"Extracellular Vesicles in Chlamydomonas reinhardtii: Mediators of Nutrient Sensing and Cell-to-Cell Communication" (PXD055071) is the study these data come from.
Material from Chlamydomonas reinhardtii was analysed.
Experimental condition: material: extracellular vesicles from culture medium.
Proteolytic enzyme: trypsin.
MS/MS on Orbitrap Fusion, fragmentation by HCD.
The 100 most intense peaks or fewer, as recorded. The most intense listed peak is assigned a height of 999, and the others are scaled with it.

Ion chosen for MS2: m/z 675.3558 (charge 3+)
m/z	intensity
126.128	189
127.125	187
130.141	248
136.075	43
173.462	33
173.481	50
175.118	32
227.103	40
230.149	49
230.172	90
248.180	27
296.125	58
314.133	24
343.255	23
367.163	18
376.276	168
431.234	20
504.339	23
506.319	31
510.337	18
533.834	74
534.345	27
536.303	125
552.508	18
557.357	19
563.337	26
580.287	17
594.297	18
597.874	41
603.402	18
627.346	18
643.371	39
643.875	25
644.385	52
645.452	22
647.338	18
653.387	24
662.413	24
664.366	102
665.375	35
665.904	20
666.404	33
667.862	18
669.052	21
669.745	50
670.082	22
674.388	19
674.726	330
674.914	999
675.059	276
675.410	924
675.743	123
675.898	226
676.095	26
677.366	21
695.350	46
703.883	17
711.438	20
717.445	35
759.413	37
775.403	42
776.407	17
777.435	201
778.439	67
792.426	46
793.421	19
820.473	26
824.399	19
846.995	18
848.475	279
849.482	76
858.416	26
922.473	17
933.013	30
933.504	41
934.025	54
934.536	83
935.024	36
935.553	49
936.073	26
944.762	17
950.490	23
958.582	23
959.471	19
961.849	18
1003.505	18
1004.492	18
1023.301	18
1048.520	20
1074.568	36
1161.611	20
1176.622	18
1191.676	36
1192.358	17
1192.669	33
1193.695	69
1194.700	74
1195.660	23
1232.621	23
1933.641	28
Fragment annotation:
376.276	y1+
536.303	y2+
664.366	y3+
792.426	y4+
950.490	y6+
343.255	b1+
506.319	b2+
563.337	b3+
662.413	b4+
777.435	b5+
848.475	b6+
1074.568	b8+
1161.611	b9+
1232.621	b10+
647.338	y3-NH3+
775.403	y4-NH3+
580.287	y8-NH3++
759.413	b5-H2O+
820.473	a6+
296.125	internal PES-H2O
314.133	internal PES
136.075	imm. Y
230.172	cleaved tag
126.128	reporter ion
127.125	reporter ion
130.141	reporter ion
665.375	y3+ 13C
776.407	y4-NH3+ 13C
778.439	b5+ 13C
849.482	b6+ 13C
ID: (tmt)-LYGVDAPESAQQC(cam)K(tmt) - 0.99
Theoretical neutral mass: 2023.0450 Da | Precursor mass error: +0.3 ppm | Protein match: TNase-like domain-containing protein (CHLRE_01g048150v5, A0A2K3E7W0) | Species: Chlamydomonas reinhardtii | Observed mass: 2023.046 Da | Order not fixed by the main ion series: P7-E8